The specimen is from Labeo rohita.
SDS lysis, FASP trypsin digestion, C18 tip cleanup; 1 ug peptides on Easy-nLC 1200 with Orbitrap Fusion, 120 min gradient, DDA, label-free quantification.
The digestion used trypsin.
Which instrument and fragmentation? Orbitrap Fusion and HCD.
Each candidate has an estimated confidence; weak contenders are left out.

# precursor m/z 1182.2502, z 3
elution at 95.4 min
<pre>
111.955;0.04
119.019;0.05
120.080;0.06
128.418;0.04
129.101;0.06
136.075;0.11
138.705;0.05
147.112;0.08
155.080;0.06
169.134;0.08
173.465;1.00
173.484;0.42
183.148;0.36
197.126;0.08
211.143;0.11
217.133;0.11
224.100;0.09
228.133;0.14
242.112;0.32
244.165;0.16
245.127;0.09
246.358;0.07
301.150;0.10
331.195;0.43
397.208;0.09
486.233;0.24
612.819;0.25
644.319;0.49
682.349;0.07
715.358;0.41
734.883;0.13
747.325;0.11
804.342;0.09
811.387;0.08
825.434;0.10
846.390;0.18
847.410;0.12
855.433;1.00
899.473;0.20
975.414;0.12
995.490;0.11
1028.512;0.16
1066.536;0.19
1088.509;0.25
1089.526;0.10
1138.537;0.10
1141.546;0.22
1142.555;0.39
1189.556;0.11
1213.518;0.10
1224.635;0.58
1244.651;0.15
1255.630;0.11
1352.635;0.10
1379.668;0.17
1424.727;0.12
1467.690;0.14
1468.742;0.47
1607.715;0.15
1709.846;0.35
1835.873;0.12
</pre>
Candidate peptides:
  DKGPYE[Carbamidomethyl]VELTYDGTPIPGSPFPVEAIAPTDPSK: less likely, 25%
  D[Carbamidomethyl]KGPYEVELTYDGTPIPGSPFPVEAIAPTDPSK: less likely, 15%
  DK[Carbamidomethyl]GPYEVELTYDGTPIPGSPFPVEAIAPTDPSK: less likely, 15%
  [Carbamidomethyl]-DKGPYEVELTYDGTPIPGSPFPVEAIAPTDPSK: less likely, 5%
Precursor neutral mass: 3543.729 Da
Fragment annotation (top candidate): 147.112 y1; 331.195 y3; 644.319 y6; 715.358 y7; 899.473 y9; 1028.512 y10; 1224.635 y12; 612.819 y12++; 1468.742 y14; 734.883 y14++; 1709.846 y17; 855.433 y17++; 301.150 b3; 747.325 b6; 846.390 b7; 975.414 b8; 1088.509 b9; 1189.556 b10; 1352.635 b11; 1835.873 b16; 995.490 b18++; 129.101 y1-H2O; 1607.715 b14-H2O; 804.342 b14-H2O++; 155.080 int GP; 169.134 int PV-CO; 183.148 int PI-CO; 197.126 int PV; 211.143 int PI; 217.133 int PF-CO; 224.100 int PGS-H2O; 242.112 int PGS; 245.127 int PF; 486.233 int PGSPF; 120.080 immonium F; 136.075 immonium Y